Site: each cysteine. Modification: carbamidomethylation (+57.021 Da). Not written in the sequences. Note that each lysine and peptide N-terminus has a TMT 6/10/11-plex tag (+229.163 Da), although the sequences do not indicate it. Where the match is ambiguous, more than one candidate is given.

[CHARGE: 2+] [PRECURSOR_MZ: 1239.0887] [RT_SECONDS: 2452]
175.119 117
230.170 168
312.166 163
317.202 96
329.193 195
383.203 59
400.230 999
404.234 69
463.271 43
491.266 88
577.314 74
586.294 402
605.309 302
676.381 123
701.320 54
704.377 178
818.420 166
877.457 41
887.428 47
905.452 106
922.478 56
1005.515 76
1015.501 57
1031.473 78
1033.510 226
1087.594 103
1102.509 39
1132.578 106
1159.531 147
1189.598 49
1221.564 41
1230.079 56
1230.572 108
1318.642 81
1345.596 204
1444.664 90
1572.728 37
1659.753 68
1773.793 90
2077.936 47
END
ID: SSSNVNSQVGEGAGSSVDADAPGR 0.99
Mods: only the fixed ones
Chemical formula: C95[13C]4H162N31[15N]O42
Matched intensity: 96%
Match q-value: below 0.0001
Source protein: Proteasomal ubiquitin receptor ADRM1 homolog (Rpn13, Q7K2G1)
Protein positions: 217-240
Observed mass: 2476.163 Da
Order not shown by the fragments: G14-S15, S16-V17, A19-D20, P22-G23
Marked peaks: 175.119: y1+, 230.170: cleaved tag, 312.166: y3-NH3+, 317.202: b1+, 329.193: y3+, 383.203: y4-NH3+, 400.230: y4+, 404.234: b2+, 463.271: a3+, 491.266: b3+, 577.314: a4+, 586.294: y6+, 605.309: b4+, 676.381: a5+, 701.320: y7+, 704.377: b5+, 818.420: b6+, 877.457: a7+, 887.428: y9+, 905.452: b7+, 1005.515: a8+, 1015.501: b8-H2O+, 1031.473: y11+, 1033.510: b8+, 1102.509: y12+, 1132.578: b9+, 1159.531: y13+, 1189.598: b10+, 1230.079: p-H2O++, 1230.572: p-NH3++, 1318.642: b11+, 1345.596: y15+, 1444.664: y16+, 1572.728: y17+, 1659.753: y18+, 1773.793: y19+, 2077.936: b20+

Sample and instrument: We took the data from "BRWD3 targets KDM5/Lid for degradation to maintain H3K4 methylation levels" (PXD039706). Sample: Drosophila melanogaster. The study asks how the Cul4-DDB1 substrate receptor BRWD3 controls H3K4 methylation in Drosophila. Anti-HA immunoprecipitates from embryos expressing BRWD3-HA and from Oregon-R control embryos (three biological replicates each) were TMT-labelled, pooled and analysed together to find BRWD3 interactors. Recorded for this sample: material: embryos; time: 18-24 h after egg laying; extract: anti-HA immunoprecipitation; mixed conditions: BRWD3-HA IP and Oregon-R control IP, 3 replicates each. Proteins were digested with trypsin. MS instrument: Orbitrap Fusion | fragmentation: HCD.